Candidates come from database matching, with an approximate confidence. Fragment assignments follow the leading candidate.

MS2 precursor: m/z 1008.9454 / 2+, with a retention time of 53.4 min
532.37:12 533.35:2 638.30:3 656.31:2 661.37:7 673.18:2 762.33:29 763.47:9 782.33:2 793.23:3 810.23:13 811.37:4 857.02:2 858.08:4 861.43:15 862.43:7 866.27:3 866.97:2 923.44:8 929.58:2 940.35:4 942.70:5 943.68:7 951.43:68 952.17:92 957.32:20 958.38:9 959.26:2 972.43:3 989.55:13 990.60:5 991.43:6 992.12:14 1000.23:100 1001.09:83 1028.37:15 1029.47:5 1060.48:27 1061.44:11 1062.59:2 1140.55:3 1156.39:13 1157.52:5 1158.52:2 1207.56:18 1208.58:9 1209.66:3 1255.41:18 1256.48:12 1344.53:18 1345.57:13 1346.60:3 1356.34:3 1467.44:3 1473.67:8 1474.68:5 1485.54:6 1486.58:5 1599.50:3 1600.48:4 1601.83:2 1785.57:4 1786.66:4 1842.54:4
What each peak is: 532.37: y4, 661.37: y5, 762.33: y6, 861.43: y7, 989.55: y8, 1060.48: y9, 1207.56: y10, 1344.53: y11, 1473.67: y12, 951.43: y16 2+, 673.18: b6, 810.23: b7, 957.32: b8, 1028.37: b9, 1156.39: b10, 1255.41: b11, 1485.54: b13, 1599.50: b14, 1785.57: b15, 972.43: y8-NH3, 656.31: b6-NH3, 793.23: b7-NH3, 940.35: b8-NH3, 1467.44: b13-H2O, 782.33: a7, 1000.23: p-H2O 2+, 533.35: y4 iso1, 763.47: y6 iso1, 811.37: b7 iso1, 862.43: y7 iso1, 958.38: b8 iso1, 990.60: y8 iso1, 1029.47: b9 iso1, 1061.44: y9 iso1, 1157.52: b10 iso1, 1208.58: y10 iso1, 1256.48: b11 iso1, 1345.57: y11 iso1, 1474.68: y12 iso1, 1486.58: b13 iso1, 1786.66: b15 iso1
Matches:
#1 DGNQEEHFAQVTENWGR [0.99]
Molecular formula: C85H121N27O31; Backbone bonds with an ion: 12 of 16; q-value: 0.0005; From protein: Putative aldouronate transport system substrate-binding protein (SAMN02745229_03502, A0A1M6DBY3); Position in protein: 336-352; Protein's organism: Butyrivibrio fibrisolvens

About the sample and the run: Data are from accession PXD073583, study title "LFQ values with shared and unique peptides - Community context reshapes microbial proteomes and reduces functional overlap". Recorded for this sample: medium: YCFA medium. The proteins had been digested by trypsin. The experiment used CID for fragmentation. Fragment tolerance: 0.5 m/z.